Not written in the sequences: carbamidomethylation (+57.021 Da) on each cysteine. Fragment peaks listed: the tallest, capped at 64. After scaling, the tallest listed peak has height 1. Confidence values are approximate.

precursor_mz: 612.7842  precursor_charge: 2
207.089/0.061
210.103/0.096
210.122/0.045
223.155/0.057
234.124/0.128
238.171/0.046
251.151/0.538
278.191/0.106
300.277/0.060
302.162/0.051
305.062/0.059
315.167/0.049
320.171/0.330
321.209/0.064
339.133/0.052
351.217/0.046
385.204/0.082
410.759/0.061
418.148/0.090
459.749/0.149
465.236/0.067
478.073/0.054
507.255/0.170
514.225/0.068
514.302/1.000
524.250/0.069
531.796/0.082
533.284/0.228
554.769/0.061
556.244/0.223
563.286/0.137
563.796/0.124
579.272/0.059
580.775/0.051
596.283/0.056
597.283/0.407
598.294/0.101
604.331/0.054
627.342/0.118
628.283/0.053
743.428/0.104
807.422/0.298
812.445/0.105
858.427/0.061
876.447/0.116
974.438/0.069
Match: IHS(ph)PIPDM(ox)SK(+4)
Estimated confidence: 0.99
Elemental formula: C49H78[2H]4N13O19PS | Calculated mass: 1223.5559 Da | Bond coverage: 6 of 9 | Protein's organism: Homo sapiens | Stretches of unproven order: P4-I5, P6-D7, S9-K10
Annotation:
m/z 251.15: b(2)
m/z 597.28: y(5)
m/z 320.17: b(3)-H3PO4
m/z 807.42: y(7)
m/z 533.28: y(5)-CH4SO
m/z 556.24: y(9)(2+)
m/z 507.26: y(9)-H3PO4(2+)
m/z 563.80: precursor-H3PO4(2+)
m/z 876.45: y(8)-H3PO4
m/z 743.43: y(7)-CH4SO
m/z 418.15: b(3)
m/z 385.20: y(3)
m/z 974.44: y(8)
m/z 321.21: y(3)-CH4SO
m/z 305.06: internal HS(ph)
m/z 579.27: y(5)-H2O
m/z 223.16: a(2)
m/z 628.28: b(5)
m/z 238.17: y(2)

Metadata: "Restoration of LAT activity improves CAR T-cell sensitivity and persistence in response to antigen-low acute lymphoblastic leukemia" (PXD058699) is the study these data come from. organism=Homo sapiens. Recorded for this sample: strain: Jurkat (CD22BBz CAR clone) co-incubated with NALM6; material: cells; time: 15 min co-incubation; extract: phosphopeptides (TiO2 and Fe-NTA enrichment); fraction: high pH fraction 5. Proteins were cut into peptides with trypsin. Instrument: Q Exactive HF-X (fragmentation by HCD).